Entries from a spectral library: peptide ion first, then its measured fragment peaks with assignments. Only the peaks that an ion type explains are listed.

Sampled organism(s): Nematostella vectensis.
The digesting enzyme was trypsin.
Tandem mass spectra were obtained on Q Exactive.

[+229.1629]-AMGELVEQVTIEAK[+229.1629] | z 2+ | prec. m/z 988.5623
101.071 8 imm. Q
102.055 9 imm. E
230.169 100 tag ion
273.211 11 a_1
301.206 20 b_1
357.174 7 internal VEQ
376.275 44 y_1
432.246 9 b_2
447.311 35 y_2
489.267 6 b_3
558.344 8 y_3-H2O
576.354 15 y_3
618.309 28 b_4
689.435 6 y_4
703.397 6 a_5
731.392 23 b_5
790.484 12 y_5
830.460 19 b_6
959.510 59 b_7
980.052 10 precursor-NH3++
1087.557 15 b_8
1146.659 6 y_8
Reliability: 99%

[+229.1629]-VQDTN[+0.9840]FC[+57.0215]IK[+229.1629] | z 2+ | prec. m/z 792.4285
101.071 2 imm. Q
120.081 7 imm. F
133.043 4 imm. C(cam)
230.169 100 tag ion
301.243 27 a_1
329.237 35 b_1
376.274 48 y_1
429.301 3 a_2
457.296 14 b_2
489.358 12 y_2
572.322 46 b_3
645.374 2 a_4
649.387 17 y_3
673.369 8 b_4
770.388 2 b_5-H2O
788.396 67 b_5
796.456 86 y_4
894.457 3 y_5-NH3
911.482 12 y_5
935.465 7 b_6
1012.529 24 y_6
1067.500 4 a_7
1095.494 8 b_7
1127.556 7 y_7
1180.582 3 a_8
1208.578 5 b_8
1237.603 2 y_8-H2O
1238.582 5 y_8-NH3
1255.613 10 y_8
Reliability: 99%

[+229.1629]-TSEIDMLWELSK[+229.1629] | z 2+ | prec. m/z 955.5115
104.051 3 imm. M
159.089 12 imm. W
230.166 100 tag ion
303.218 12 a_1
316.124 3 internal WE
331.212 25 b_1
360.153 2 internal IDM
376.269 40 y_1
390.248 4 a_2
418.242 13 b_2
429.206 3 internal LWE
463.300 45 y_2
519.289 15 a_3
529.273 3 b_3-H2O
547.283 47 b_3
576.382 39 y_3
632.371 6 a_4
660.365 17 b_4
687.412 5 y_4-H2O
705.422 28 y_4
757.380 3 b_5-H2O
775.390 89 b_5
878.434 4 a_6
891.498 36 y_5
906.428 43 b_6
991.516 7 a_7
1004.581 15 y_6
1019.511 44 b_7
1135.620 25 y_7
1177.597 4 a_8
1205.586 13 b_8
1250.644 14 y_8
1334.627 22 b_9
1363.727 7 y_9
1447.709 8 b_10
1492.766 3 y_10
1534.741 3 b_11
1579.796 7 y_11
Reliability: 90%

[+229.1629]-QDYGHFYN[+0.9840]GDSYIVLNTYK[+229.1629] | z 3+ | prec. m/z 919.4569
110.071 43 imm. H
120.081 21 imm. F
136.075 23 imm. Y
185.164 6 internal IV-CO
213.159 6 internal IV
228.134 4 internal LN
230.169 50 tag ion
283.143 4 internal FY-CO
311.138 4 internal FY
358.228 5 b_1
376.274 56 y_1
451.144 6 internal YN[+0.9840]GD
473.254 31 b_2
539.337 40 y_2
622.375 4 y_3-H2O
636.316 8 b_3
640.385 35 y_3
693.338 38 b_4
736.416 8 y_4-H2O
737.401 13 y_4-NH3
754.427 57 y_4
802.402 51 a_5
830.397 100 b_5
850.486 9 y_5-NH3
867.510 54 y_5
949.469 11 a_6
966.578 39 y_6
977.465 67 b_6
1079.662 11 y_7
1112.533 11 a_7
1140.527 36 b_7
1255.554 42 b_8
1312.576 10 b_9
1409.588 5 b_10-H2O
1427.601 49 b_10
1486.639 8 a_11
1496.622 56 b_11-H2O
1514.633 41 b_11
1649.700 24 a_12
1659.673 23 b_12-H2O
1677.693 17 b_12
1790.781 11 b_13
Reliability: 98%